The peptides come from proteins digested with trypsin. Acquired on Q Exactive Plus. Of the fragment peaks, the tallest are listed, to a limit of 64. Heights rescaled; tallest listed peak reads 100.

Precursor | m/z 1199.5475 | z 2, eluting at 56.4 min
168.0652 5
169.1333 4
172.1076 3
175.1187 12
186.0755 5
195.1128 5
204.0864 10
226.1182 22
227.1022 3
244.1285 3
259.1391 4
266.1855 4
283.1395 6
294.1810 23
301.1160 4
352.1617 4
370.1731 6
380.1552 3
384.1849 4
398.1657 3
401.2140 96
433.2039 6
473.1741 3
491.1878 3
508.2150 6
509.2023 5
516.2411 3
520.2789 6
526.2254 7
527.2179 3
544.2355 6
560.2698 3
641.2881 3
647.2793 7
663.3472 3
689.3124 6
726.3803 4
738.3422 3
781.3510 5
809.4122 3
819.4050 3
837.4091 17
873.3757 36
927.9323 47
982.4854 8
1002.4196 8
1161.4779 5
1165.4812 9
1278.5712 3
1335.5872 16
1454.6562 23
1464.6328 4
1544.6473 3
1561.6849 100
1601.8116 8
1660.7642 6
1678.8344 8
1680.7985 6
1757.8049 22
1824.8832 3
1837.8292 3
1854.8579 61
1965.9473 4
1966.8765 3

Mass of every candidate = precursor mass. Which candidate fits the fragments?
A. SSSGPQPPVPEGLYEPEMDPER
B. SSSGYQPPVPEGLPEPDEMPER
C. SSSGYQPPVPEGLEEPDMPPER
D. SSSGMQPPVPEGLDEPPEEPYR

Answer A: SSSGPQPPVPEGLYEPEMDPER.

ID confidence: confident, 99%
Fragment assignments: 1561.6849 y(13) | 401.2140 y(3) | 1854.8579 y(16) | 927.9323 y(16)++ | 873.3757 y(7) | 294.1810 int PPV | 1757.8049 y(15) | 226.1182 int PQ | 837.4091 b(9) | 1335.5872 y(11) | 175.1187 y(1) | 1165.4812 y(9) | 1002.4196 y(8) | 526.2254 b(6)-H2O | 647.2793 y(5) | 544.2355 b(6) | 689.3124 int PEGLYE | 283.1395 int GPQ | 370.1731 int SGPQ | 520.2789 int PPVPE | 1660.7642 y(14) | 781.3510 y(13)++ | 195.1128 int PP | 301.1160 b(4)-H2O | 384.1849 y(3)-NH3 | 1464.6328 y(12) | 516.2411 y(4) | 1837.8292 y(16)-NH3 | 819.4050 b(9)-H2O | 227.1022 int PE | 560.2698 int PEGLY | 398.1657 b(5)-H2O | 809.4122 a(9) | 641.2881 b(7) | 1278.5712 y(10) | 738.3422 b(8) | 1544.6473 y(13)-NH3